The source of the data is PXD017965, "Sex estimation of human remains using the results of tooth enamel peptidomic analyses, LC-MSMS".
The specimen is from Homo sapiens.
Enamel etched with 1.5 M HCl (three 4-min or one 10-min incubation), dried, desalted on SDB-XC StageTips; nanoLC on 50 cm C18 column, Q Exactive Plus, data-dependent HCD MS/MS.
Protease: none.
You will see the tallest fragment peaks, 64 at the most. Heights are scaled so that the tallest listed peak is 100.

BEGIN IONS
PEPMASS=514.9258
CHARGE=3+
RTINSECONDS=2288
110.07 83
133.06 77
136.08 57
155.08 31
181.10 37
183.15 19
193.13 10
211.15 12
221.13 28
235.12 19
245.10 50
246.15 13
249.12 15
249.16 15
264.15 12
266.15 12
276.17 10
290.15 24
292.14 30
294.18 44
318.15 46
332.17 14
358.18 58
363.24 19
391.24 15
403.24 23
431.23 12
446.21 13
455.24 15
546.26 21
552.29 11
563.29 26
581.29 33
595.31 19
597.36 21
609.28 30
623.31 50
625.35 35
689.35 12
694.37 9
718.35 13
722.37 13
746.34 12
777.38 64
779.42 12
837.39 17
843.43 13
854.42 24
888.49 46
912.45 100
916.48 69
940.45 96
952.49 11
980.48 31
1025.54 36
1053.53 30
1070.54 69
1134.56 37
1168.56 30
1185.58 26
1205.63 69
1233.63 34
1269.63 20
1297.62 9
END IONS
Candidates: {"M(+15.99)PLPPHPGHPGYIN": "firm"}
Mods: oxidation on M1
Chemical formula: C71H103N19O18S
Mass error: +6.9 ppm
Matched intensity: 55%
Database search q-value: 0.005
Precursor neutral mass: 1541.756 Da
Order not fixed by the main ion series: M1-P2, P7-G8, P10-G11
Fragment assignments: 110.07 H immonium | 133.06 y1 | 916.48 b9-CH4SO | 358.18 b3 | 136.08 Y immonium | 245.10 b2 | 623.31 int(PPHPGH) | 318.15 int(PGY) | 294.18 b3-CH4SO | 181.10 b2-CH4SO | 1134.56 b11 | 625.35 b6-CH4SO | 1233.63 b12-CH4SO | 980.48 b9 | 292.14 int(HPG) | 1168.56 y11-NH3 | 609.28 int(PGHPGY) | 563.29 y5 | 1185.58 y11 | 854.42 y8 | 546.26 y5-NH3 | 1269.63 a12 | 837.39 y8-NH3 | 391.24 b4-CH4SO | 455.24 b4 | 332.17 int(PPH) | 843.43 b8 | 246.15 y2 | 446.21 int(PGHPG) | 431.23 int(PGYI) | 689.35 b6 | 552.29 b5 | 952.49 a9 | 1297.62 b12